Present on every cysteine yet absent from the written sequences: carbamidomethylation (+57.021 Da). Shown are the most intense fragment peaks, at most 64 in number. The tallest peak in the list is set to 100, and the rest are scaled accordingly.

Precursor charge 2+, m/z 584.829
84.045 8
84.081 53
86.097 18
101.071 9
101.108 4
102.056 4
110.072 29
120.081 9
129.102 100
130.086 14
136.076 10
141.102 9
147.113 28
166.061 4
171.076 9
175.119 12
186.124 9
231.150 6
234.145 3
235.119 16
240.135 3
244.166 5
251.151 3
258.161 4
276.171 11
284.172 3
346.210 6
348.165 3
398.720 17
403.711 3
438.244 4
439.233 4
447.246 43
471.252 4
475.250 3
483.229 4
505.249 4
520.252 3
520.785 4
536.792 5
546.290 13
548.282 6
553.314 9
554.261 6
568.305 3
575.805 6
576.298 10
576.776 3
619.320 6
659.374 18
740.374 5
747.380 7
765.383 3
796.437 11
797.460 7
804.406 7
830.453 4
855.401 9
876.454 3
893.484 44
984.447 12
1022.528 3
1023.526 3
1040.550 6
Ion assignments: 147.113 is y1, 346.210 is y3, 475.250 is y4, 546.290 is y5, 659.374 is y6, 796.437 is y7, 398.720 is y7^2+, 893.484 is y8, 447.246 is y8^2+, 1040.550 is y9, 520.785 is y9^2+, 276.171 is b2, 129.102 is y1-18, 130.086 is y1-17, 876.454 is y8-17, 438.244 is y8-18^2+, 1023.526 is y9-17, 258.161 is b2-18, 403.711 is b7-17^2+, 439.233 is b8-17^2+, 101.108 is a1, 235.119 is internal PH, 251.151 is internal HL, 548.282 is internal PHLAE, 619.320 is internal PHLAEA, 84.045 is imm. E-18, 84.081 is imm. K-17, 86.097 is imm. L/I, 101.071 is imm. Q, 102.056 is imm. E, 110.072 is imm. H, 120.081 is imm. F
Leading candidate: KFPHLAEAQK (99%)
Modifications: none
Calculated mass: 1167.6400 Da
Share of listed intensity explained: 72%
Bonds covered: 8 of 9
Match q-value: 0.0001
Organism: Homo sapiens
Order not shown by the fragments: A8-Q9

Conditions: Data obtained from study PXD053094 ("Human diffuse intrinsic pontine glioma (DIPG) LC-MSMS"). Organism of origin: Homo sapiens. Experimental condition: material: anti-Flag immunoprecipitate from whole-cell lysate; extract: Flag affinity pull-down, SDS-PAGE gel bands. Proteolytic enzyme: trypsin. Spectra were acquired by HCD fragmentation; the instrument was Q Exactive HF.